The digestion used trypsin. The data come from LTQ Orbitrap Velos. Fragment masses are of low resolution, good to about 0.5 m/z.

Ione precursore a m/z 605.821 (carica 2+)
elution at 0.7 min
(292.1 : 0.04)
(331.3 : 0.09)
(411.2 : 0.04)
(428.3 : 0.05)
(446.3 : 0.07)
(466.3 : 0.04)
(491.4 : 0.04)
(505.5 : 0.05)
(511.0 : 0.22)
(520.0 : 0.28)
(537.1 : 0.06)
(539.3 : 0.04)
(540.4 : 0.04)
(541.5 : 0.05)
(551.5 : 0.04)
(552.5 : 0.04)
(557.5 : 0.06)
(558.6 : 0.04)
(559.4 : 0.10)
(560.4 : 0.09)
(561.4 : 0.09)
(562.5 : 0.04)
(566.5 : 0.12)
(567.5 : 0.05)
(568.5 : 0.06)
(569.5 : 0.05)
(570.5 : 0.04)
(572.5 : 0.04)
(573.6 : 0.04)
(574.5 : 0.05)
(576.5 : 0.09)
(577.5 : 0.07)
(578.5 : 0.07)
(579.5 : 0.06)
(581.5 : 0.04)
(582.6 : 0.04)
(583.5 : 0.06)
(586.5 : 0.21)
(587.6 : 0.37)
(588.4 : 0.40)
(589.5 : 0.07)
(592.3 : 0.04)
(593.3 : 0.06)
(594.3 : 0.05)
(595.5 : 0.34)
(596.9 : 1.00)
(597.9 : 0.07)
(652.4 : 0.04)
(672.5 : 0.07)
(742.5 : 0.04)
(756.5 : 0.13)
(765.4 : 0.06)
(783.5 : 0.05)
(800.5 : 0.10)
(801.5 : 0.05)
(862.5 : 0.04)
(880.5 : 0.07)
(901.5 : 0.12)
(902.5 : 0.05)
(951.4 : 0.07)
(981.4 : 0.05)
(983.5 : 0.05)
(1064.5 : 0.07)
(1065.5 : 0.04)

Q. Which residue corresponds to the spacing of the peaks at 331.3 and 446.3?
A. Delta = 115.0; match: aspartate (D) (residue mass 115.0).

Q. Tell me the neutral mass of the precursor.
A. Neutral mass: 1209.627 Da; formula: (m/z − 1.00728) × 2.

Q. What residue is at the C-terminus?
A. Lysine, K.

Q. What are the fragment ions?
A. 331.3 = y3; 446.3 = y4; 559.4 = y5; 672.5 = y6; 800.5 = y7; 901.5 = y8; 520.0 = y9++; 411.2 = b4; 539.3 = b5; 652.4 = b6; 765.4 = b7; 880.5 = b8; 951.4 = b9; 1064.5 = b10; 428.3 = y4-H2O; 783.5 = y7-NH3; 511.0 = y9-H2O++; 292.1 = b3-H2O; 862.5 = b8-H2O; 596.9 = precursor-H2O++; 801.5 = y7 13C; 902.5 = y8 13C; 1065.5 = b10 13C

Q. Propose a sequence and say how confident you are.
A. GDHTQLIDAIK
Confidence in the match: very strong, 99%